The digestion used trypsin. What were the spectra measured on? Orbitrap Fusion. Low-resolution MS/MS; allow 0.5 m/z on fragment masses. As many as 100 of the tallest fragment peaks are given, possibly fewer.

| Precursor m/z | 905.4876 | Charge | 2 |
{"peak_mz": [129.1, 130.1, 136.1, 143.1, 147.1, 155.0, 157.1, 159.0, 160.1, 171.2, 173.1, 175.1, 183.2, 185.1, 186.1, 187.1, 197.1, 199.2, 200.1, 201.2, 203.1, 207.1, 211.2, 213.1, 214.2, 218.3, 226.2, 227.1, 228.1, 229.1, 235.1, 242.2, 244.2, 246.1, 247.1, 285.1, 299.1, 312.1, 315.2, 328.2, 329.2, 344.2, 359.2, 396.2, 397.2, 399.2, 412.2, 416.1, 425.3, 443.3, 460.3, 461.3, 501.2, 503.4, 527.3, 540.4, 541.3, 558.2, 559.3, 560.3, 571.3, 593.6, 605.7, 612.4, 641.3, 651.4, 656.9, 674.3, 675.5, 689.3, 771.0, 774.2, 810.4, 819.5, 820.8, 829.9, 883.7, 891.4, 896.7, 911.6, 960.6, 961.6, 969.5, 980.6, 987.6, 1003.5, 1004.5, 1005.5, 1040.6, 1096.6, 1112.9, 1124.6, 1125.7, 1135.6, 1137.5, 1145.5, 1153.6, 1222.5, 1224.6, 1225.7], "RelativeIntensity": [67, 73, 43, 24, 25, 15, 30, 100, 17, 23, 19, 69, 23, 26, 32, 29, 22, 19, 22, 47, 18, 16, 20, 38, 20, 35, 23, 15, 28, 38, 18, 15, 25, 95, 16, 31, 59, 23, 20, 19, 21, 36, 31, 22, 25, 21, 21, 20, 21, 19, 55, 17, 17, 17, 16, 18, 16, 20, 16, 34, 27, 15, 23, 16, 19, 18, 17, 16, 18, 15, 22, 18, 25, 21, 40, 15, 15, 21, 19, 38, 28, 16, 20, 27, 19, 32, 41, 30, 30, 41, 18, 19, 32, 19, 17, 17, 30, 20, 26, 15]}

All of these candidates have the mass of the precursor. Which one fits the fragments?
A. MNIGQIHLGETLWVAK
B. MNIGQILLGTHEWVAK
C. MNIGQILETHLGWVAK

C, that is, MNIGQILETHLGWVAK.

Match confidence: near certain
Annotated peaks: 147.1 y1 | 218.3 y2 | 503.4 y4 | 560.3 y5 | 810.4 y7 | 911.6 y8 | 1040.6 y9 | 1153.6 y10 | 246.1 b2 | 359.2 b3 | 416.1 b4 | 1137.5 b10 | 129.1 y1-H2O | 130.1 y1-NH3 | 200.1 y2-H2O | 299.1 y3-H2O | 1135.6 y10-H2O | 228.1 b2-H2O | 229.1 b2-NH3 | 399.2 b4-NH3 | 527.3 b5-NH3 | 896.7 precursor-H2O 2+ | 159.0 imm(W)